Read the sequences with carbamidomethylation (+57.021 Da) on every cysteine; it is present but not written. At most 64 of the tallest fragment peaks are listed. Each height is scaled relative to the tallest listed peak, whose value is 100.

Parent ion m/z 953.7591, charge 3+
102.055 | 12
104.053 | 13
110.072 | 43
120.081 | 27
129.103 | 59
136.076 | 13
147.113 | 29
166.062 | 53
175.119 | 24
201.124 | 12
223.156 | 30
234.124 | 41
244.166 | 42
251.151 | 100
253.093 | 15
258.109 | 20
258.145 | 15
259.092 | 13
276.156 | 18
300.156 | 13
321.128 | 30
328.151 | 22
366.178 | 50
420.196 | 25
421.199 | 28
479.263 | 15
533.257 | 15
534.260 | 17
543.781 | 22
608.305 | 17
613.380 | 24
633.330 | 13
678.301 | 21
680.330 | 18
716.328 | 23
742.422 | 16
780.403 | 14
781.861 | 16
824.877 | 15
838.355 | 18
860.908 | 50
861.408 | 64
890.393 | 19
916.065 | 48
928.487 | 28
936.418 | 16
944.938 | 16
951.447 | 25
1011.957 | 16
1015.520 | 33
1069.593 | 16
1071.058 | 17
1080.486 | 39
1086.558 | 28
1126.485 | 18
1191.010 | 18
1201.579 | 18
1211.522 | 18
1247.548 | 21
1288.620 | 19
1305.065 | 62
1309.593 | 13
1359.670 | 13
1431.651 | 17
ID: IHDLEDDLEMSSDASDASGEEGGRVPK, very strong
PTMs: none; Mass error: +1.5 ppm; Intensity explained: 58%; Cleavages seen: 19 of 26; Protein: General transcription factor IIF subunit 1 (GTF2F1, P35269); Location: 207-233; Species: Homo sapiens; Stretches of unproven order: S11-D13, G19-E20, G22-V25
Peak annotations: {"251.15": "b2", "1305.07": "y25(2+)", "129.10": "y1-H2O", "366.18": "b3", "916.07": "y26(3+)", "110.07": "immonium H", "244.17": "y2", "1080.49": "b9", "1015.52": "y10", "223.16": "a2", "147.11": "y1", "928.49": "y9", "1086.56": "y11", "951.45": "b8", "613.38": "y6", "543.78": "y11(2+)", "1247.55": "y24(2+)", "1288.62": "y13", "890.39": "y18(2+)", "838.36": "b7", "1201.58": "y12", "1126.49": "y22(2+)", "1211.52": "b10", "1191.01": "y23(2+)", "680.33": "y14(2+)", "608.31": "b5", "742.42": "y7", "824.88": "y17(2+)", "253.09": "int. HD", "479.26": "b4", "259.09": "int. EE", "104.05": "immonium M", "102.06": "immonium E"}

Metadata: The sample is from Homo sapiens. Recorded for this sample: material: bladder tissue; method: LC-MS/MS, Q Exactive HF. Cleavage enzyme: trypsin. The technique used to fragment the peptides was HCD.